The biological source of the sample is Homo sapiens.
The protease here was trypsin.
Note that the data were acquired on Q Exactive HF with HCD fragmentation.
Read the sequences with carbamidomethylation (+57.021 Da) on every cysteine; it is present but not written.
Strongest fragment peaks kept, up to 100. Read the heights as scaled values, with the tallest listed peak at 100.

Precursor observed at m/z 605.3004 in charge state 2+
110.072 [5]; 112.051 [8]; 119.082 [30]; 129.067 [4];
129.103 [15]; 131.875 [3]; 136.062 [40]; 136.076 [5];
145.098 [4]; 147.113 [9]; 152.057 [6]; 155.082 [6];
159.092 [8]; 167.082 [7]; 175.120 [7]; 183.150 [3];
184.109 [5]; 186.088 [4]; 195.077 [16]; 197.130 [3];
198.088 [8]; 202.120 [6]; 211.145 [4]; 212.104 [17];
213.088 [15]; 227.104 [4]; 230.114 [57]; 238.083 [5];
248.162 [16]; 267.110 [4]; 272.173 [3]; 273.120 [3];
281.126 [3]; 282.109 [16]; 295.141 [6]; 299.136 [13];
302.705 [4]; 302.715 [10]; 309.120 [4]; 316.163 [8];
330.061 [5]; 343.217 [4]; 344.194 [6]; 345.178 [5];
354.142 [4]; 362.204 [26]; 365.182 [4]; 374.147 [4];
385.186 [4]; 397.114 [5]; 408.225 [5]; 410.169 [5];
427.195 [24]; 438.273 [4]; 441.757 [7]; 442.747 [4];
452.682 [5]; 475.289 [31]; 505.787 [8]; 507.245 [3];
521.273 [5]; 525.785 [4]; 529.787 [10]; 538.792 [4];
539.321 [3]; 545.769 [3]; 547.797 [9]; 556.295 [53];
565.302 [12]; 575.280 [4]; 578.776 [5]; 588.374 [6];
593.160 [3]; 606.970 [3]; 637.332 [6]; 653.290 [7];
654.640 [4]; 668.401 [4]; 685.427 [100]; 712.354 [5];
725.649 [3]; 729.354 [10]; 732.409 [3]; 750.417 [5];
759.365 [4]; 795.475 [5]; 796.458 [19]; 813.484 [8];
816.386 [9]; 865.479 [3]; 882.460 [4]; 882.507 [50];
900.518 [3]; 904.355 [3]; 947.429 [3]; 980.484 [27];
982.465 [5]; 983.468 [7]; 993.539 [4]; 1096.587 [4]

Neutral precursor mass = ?
1208.586 Da, which is the difference m/z − 1.00728 multiplied by 2.

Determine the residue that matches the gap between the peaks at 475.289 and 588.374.
The interval measures 113.085 and matches leucine or isoleucine (L/I), residue mass 113.084.

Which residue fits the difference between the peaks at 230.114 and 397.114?
The two peaks differ by 167.000; this matches serine (S) with phosphorylation, residue mass 166.998.

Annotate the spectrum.
y6 at 685.427 | b2 at 230.114 | y8-H3PO4 at 882.507 | y4 at 475.289 | y8 at 980.484 | y3 at 362.204 | b4-H3PO4 at 427.195 | y7-NH3 at 796.458 | b2-H2O at 212.104 | y2 at 248.162 | y1-H2O at 129.103 | b2-NH3 at 213.088 | b3-H3PO4 at 299.136 | y1 at 147.113 | y9-H3PO4²⁺ at 505.787 | y7 at 813.484 | y8-H3PO4²⁺ at 441.757 | y3-H2O at 344.194 | y5 at 588.374 | b6-H3PO4 at 637.332 | a2 at 202.120 | b3 at 397.114 | y3-NH3 at 345.178 | y7-H2O at 795.475 | b7-H3PO4 at 750.417 | y6²⁺ at 343.217 | int(PI) at 211.145 | y6-NH3 at 668.401 | int(PILN) at 438.273 | y9-H2O²⁺ at 545.769 | int(PILNT) at 539.321 | int(PI-CO) at 183.150

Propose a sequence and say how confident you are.
TQS(ph)QPILNTK, high

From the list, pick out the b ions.
b2 and b3.

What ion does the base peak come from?
Ion: y6. m/z: 685.427. Corresponds to the last 6 residues (PILNTK), charge 1+.